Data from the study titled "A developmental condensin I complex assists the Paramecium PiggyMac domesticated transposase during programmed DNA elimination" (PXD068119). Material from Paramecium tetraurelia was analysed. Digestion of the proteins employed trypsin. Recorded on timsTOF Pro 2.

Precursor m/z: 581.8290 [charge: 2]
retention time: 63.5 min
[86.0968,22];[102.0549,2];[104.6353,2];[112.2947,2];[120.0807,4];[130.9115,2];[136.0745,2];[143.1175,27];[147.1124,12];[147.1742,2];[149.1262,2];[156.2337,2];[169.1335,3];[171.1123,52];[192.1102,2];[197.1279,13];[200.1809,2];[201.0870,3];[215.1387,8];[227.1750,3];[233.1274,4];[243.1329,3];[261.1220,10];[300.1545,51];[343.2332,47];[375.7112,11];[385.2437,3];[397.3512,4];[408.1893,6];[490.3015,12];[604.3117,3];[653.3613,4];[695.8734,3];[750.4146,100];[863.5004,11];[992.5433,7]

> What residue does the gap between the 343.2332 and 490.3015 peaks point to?
The observed gap, 147.0683, agrees with the residue mass of phenylalanine (F), 147.0684.

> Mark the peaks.
imm(L/I) = 86.0968 | imm(E) = 102.0549 | imm(F) = 120.0807 | imm(Y) = 136.0745 | a2 = 143.1175 | y1 = 147.1124 | internal PV-CO = 169.1335 | b2 = 171.1123 | internal PV = 197.1279 | internal AE = 201.0870 | internal EI-CO = 215.1387 | internal PY-CO = 233.1274 | internal EI = 243.1329 | internal PY = 261.1220 | b3 = 300.1545 | y3 = 343.2332 | y6(2+) = 375.7112 | internal PYF = 408.1893 | y4 = 490.3015 | internal PYFPV = 604.3117 | y5 = 653.3613 | y6 = 750.4146 | y7 = 863.5004 | y8 = 992.5433

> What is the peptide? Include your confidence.
VAEIPYFPVK (99%)